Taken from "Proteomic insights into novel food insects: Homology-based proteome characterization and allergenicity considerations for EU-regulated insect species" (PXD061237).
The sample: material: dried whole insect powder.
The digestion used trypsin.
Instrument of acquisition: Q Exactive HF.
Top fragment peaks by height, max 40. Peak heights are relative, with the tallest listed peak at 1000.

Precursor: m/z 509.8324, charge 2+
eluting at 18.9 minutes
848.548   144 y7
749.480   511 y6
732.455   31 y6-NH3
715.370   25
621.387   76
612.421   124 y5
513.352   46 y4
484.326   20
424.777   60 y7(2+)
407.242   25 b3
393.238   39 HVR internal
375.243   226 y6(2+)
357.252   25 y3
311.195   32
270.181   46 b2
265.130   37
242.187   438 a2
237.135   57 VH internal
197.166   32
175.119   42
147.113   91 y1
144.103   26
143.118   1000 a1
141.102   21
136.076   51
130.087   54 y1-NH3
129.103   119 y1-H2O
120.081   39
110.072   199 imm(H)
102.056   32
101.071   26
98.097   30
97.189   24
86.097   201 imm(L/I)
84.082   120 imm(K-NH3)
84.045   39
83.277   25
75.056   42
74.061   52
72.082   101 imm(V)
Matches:
1. [+57.0215]-IVHVRPLK: 0.85
2. other: 0.15
Modified residues: carbamidomethylation on the N-terminus
Molecular formula: C47H83N15O10
Error: +5.4 ppm
Cleavages seen: 6 of 7
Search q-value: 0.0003
Residues the ladder does not order: P6-L7